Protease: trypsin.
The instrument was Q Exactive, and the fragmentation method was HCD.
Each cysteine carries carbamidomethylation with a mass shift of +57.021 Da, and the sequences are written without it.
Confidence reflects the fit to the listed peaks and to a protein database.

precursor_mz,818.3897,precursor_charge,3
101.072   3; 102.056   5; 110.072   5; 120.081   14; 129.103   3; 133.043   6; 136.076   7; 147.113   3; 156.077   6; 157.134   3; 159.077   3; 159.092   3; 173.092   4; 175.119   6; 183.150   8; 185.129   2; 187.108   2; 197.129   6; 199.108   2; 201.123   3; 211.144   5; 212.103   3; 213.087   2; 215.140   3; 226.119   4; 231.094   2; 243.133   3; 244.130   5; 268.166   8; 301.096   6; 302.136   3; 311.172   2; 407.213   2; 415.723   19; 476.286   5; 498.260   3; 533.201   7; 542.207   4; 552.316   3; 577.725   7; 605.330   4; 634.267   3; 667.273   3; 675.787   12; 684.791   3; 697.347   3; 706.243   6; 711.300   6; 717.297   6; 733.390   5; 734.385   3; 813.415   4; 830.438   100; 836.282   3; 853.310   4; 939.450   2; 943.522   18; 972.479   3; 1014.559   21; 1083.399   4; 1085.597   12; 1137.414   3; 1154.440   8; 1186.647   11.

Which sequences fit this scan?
{"ASCSDNAFTEALTAALPQESLTR": 0.99}

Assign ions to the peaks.
830.438 y7; 1014.559 y9; 415.723 y7 2+; 943.522 y8; 120.081 imm. F; 1085.597 y10; 1186.647 y11; 1154.440 b11; 183.150 int LP-CO; 301.096 b3-H2O; 197.129 int LT-H2O; 175.119 y1; 133.043 imm. C(cam); 706.243 b7; 244.130 int TAA; 476.286 y4; 102.056 imm. E; 211.144 int LP; 733.390 y6; 853.310 b8; 605.330 y5; 1083.399 b10; 173.092 int TA; 226.119 int PQ; 813.415 y7-NH3; 215.140 int LT; 159.077 b2; 836.282 b8-NH3; 302.136 int TEA; 101.072 imm. Q; 201.123 int SL; 157.134 int AL-CO; 1137.414 b11-NH3; 185.129 int AL; 407.213 y7-NH3 2+

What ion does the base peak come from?
m/z 830.438 is y7: the last 7 residues (PQESLTR), charge 1+.

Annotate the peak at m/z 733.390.
m/z 733.390, ion y6, the last 6 residues (QESLTR), charge 1+.

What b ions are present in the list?
b2, b7, b8, b10 and b11.

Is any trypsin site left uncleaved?
The peptide contains none.